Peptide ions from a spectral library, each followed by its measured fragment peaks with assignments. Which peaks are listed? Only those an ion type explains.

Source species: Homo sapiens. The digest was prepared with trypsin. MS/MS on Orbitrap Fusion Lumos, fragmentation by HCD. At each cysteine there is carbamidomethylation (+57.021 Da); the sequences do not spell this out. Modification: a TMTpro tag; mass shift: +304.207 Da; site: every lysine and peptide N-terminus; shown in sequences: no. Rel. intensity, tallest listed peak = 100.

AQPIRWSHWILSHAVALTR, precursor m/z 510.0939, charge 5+
	110.07;100 (imm H)
	143.12;17 (internal AV-CO)
	158.09;4 (y_1-NH3)
	159.09;91 (imm W)
	171.11;8 (internal AV)
	175.12;20 (y_1)
	197.10;13 (internal SH-CO)
	225.10;8 (internal SH)
	242.15;4 (internal AVA)
	259.14;14 (y_2-NH3)
	272.18;14 (internal WI-CO)
	276.17;10 (y_2)
	296.13;4 (internal SHA)
	300.17;6 (internal WI)
	305.21;7 (cleaved tag)
	376.25;25 (b_1)
	384.23;12 (y_7^2+)
	389.25;20 (y_3)
	435.78;6 (b_5^2+)
	443.26;4 (y_4-NH3)
	460.29;93 (y_4)
	484.29;11 (y_9^2+)
	489.60;18 (b_9^3+)
	489.94;31 (b_9^3+ M+1)
	504.31;9 (b_2)
	527.30;12 (b_10^3+)
	527.63;20 (b_10^3+ M+1)
	540.83;6 (y_10^2+)
	541.33;8 (y_10^2+ M+1)
	559.36;63 (y_5)
	564.99;6 (b_11^3+)
	565.33;13 (b_11^3+ M+1)
	572.33;28 (b_7^2+)
	594.01;8 (b_12^3+)
	594.34;15 (b_12^3+ M+1)
	630.39;36 (y_6)
	631.86;8 (b_8-H2O^2+)
	640.86;89 (b_8^2+)
	641.36;96 (b_8^2+ M+1)
	733.90;14 (b_9^2+)
	734.40;16 (b_9^2+ M+1)
	767.45;8 (y_7)
	790.44;7 (b_10^2+)
	854.48;15 (y_8)
	881.50;10 (b_12-H2O^2+)
	882.00;15 (b_12-H2O^2+ M+1)
	967.56;11 (y_9)
Confidence in the match: 0.99

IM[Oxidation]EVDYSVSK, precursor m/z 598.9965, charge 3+
	136.08;25 (imm Y)
	159.11;6 (internal SV-CO)
	187.11;2 (internal SV)
	215.10;2 (internal VD)
	223.11;1 (internal YS-CO)
	233.09;4 (internal YS-H2O)
	251.10;7 (internal YS)
	277.08;2 (internal M[Oxidation]E)
	279.10;1 (internal DY)
	305.21;6 (cleaved tag)
	326.13;2 (internal EVD-H2O)
	344.14;2 (internal EVD)
	348.12;6 (internal DYS-H2O)
	366.13;2 (internal DYS)
	390.30;2 (a_1)
	418.30;16 (b_1)
	451.32;38 (y_1)
	520.34;2 (y_2-H2O)
	538.35;100 (y_2)
	565.33;14 (b_2)
	630.38;4 (b_3-CH4SO)
	637.42;17 (y_3)
	666.38;2 (a_3)
	694.38;35 (b_3)
	724.45;13 (y_4)
	729.45;3 (b_4-CH4SO)
	765.45;2 (a_4)
	793.45;15 (b_4)
	844.47;12 (b_5-CH4SO)
	887.51;3 (y_5)
	890.46;2 (b_5-H2O)
	908.47;35 (b_5)
	1002.54;4 (y_6)
	1007.54;1 (b_6-CH4SO)
	1043.54;1 (a_6)
	1071.53;3 (b_6)
	1094.57;1 (b_7-CH4SO)
	1140.56;13 (b_7-H2O)
	1158.57;2 (b_7)
Confidence in the match: 0.99

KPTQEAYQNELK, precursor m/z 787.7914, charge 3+
	136.08;6 (imm Y)
	305.21;30 (cleaved tag)
	369.26;46 (b_1^2+)
	451.32;100 (y_1)
	456.21;4 (internal PTQE)
	468.31;9 (b_3^2+)
	527.25;6 (internal PTQEA)
	532.34;13 (b_4^2+)
	564.40;64 (y_2)
	596.86;61 (b_5^2+)
	632.38;72 (b_6^2+)
	675.44;9 (y_3-H2O)
	693.45;29 (y_3)
	709.52;9 (a_1)
	713.91;40 (b_7^2+)
	737.52;66 (b_1)
	777.94;22 (b_8^2+)
	778.44;32 (b_8^2+ M+1)
	782.12;26 (parent-NH3^3+)
	782.45;50 (parent-NH3^3+ M+1)
	790.46;4 (y_4-NH3)
	807.49;62 (y_4)
	834.96;18 (b_9^2+)
	835.46;27 (b_9^2+ M+1)
	890.97;6 (b_10-NH3^2+)
	899.48;21 (b_10^2+)
	899.99;34 (b_10^2+ M+1)
	917.54;7 (y_5-H2O)
	918.52;17 (y_5-NH3)
	935.55;31 (y_5)
	947.52;5 (b_11-NH3^2+)
	956.03;6 (b_11^2+)
	1063.68;6 (b_4)
	1098.61;26 (y_6)
	1169.65;17 (y_7)
	1192.72;12 (b_5)
	1263.76;11 (b_6)
	1298.69;7 (y_8)
	1426.82;8 (b_7)
	1607.83;8 (y_11-NH3)
	1608.83;10 (y_11-NH3 M+1)
	1624.85;35 (y_11)
	1625.85;42 (y_11 M+1)
Confidence in the match: 0.99

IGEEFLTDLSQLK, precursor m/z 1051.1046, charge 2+
	305.21;35 (cleaved tag)
	390.30;32 (a_1)
	418.30;73 (b_1)
	451.32;100 (y_1)
	475.32;15 (b_2)
	564.40;56 (y_2)
	576.37;12 (a_3)
	604.36;30 (b_3)
	675.44;8 (y_3-NH3)
	692.46;25 (y_3)
	705.41;9 (a_4)
	733.41;43 (b_4)
	779.49;42 (y_4)
	852.48;13 (a_5)
	880.47;48 (b_5)
	892.58;51 (y_5)
	965.56;8 (a_6)
	993.56;36 (b_6)
	1007.61;22 (y_6)
	1042.60;23 (parent-NH3^2+)
	1094.61;15 (b_7)
	1108.65;32 (y_7)
	1209.63;57 (b_8)
	1210.64;65 (b_8 M+1)
	1221.74;14 (y_8)
	1222.74;18 (y_8 M+1)
	1322.72;20 (b_9)
	1323.72;29 (b_9 M+1)
	1368.81;10 (y_9)
	1409.75;17 (b_10)
	1410.75;22 (b_10 M+1)
	1497.85;7 (y_10)
	1537.81;11 (b_11)
	1650.89;7 (b_12)
	1683.91;11 (y_12)
Confidence in the match: 0.99

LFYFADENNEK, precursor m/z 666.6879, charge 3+
	120.08;71 (imm F)
	136.08;26 (imm Y)
	159.08;2 (internal AD-CO)
	187.07;4 (internal AD)
	191.12;3 (internal FA-CO)
	216.10;2 (internal EN-CO)
	217.08;4 (internal DE-CO)
	219.11;4 (internal FA)
	226.08;6 (internal EN-H2O)
	229.09;2 (internal NN)
	244.09;3 (internal EN)
	245.08;9 (internal DE)
	281.68;3 (y_2-H2O^2+)
	283.14;5 (internal FY-CO)
	305.21;25 (cleaved tag)
	311.14;2 (internal FY)
	334.14;10 (internal FAD)
	358.14;2 (internal ENN)
	390.30;7 (a_1)
	418.30;34 (b_1)
	451.32;83 (y_1)
	537.37;7 (a_2)
	562.35;12 (y_2-H2O)
	565.37;64 (b_2)
	580.36;25 (y_2)
	677.38;7 (y_3-NH3)
	694.41;12 (y_3)
	700.44;16 (a_3)
	728.43;100 (b_3)
	791.42;9 (y_4-NH3)
	808.45;8 (y_4)
	847.50;8 (a_4)
	875.50;34 (b_4)
	918.54;2 (a_5)
	920.46;6 (y_5-NH3)
	937.50;2 (y_5)
	946.54;14 (b_5)
	1035.49;5 (y_6-NH3)
	1052.52;3 (y_6)
	1061.56;15 (b_6)
	1106.53;3 (y_7-NH3)
	1190.61;4 (b_7)
Confidence in the match: 0.99

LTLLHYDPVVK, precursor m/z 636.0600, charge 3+
	110.07;60 (imm H)
	136.08;4 (imm Y)
	169.13;7 (internal PV-CO)
	197.13;4 (internal PV)
	251.15;2 (internal LH)
	273.13;3 (internal HY-CO)
	301.13;5 (internal HY)
	305.21;8 (cleaved tag)
	373.76;3 (y_4^2+)
	416.16;13 (internal HYD)
	418.30;11 (b_1)
	441.79;28 (b_5^2+)
	451.32;51 (y_1)
	501.34;3 (b_2-H2O)
	519.35;16 (b_2)
	523.32;4 (b_6^2+)
	523.82;4 (b_6^2+ M+1)
	529.24;3 (internal LHYD)
	550.39;36 (y_2)
	580.84;39 (b_7^2+)
	581.34;41 (y_7^2+)
	604.44;6 (a_3)
	614.42;5 (b_3-H2O)
	632.43;46 (b_3)
	649.46;9 (y_3)
	717.52;6 (a_4)
	728.50;2 (y_4-H2O)
	735.93;2 (y_10-H2O^2+)
	736.43;4 (y_10-NH3^2+)
	745.51;87 (b_4)
	746.51;100 (y_4)
	843.52;2 (y_5-H2O)
	854.58;2 (a_5)
	861.54;16 (y_5)
	882.57;6 (b_5)
	1024.60;7 (y_6)
	1160.66;5 (b_7)
	1161.66;8 (y_7)
Confidence in the match: 0.99